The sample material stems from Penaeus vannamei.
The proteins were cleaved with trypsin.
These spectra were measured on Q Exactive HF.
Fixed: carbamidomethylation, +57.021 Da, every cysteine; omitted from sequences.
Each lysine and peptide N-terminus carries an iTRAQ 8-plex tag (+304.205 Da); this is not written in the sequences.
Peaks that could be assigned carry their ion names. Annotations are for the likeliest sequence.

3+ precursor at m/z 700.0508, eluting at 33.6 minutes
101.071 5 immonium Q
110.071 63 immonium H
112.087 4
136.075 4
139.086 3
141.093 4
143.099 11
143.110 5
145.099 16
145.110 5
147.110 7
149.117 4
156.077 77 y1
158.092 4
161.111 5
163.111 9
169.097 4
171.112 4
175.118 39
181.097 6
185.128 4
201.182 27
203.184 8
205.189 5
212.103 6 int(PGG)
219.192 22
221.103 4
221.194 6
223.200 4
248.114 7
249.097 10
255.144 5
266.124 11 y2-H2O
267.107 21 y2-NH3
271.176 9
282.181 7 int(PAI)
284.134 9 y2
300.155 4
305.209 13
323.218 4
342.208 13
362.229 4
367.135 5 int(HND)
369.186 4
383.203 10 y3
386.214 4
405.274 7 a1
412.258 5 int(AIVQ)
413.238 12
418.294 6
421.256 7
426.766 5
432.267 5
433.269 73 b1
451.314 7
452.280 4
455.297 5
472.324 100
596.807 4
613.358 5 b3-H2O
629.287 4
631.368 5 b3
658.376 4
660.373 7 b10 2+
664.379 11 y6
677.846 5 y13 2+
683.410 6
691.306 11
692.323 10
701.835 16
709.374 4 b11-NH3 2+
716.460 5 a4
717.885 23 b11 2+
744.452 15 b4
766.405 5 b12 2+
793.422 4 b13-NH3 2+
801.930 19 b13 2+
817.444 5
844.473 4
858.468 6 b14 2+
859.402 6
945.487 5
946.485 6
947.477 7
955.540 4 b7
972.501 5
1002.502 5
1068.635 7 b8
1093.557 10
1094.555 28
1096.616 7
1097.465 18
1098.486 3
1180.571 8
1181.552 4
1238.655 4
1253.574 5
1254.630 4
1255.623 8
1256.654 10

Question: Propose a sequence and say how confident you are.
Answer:
1. QPTLPGGLHNDPAIVQH 99%

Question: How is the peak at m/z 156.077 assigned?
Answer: Identity of m/z 156.077: y1 - the last residue (H), charge 1+.

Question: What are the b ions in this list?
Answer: b1, b3, b4, b7, b8, b10, b11, b12, b13 and b14.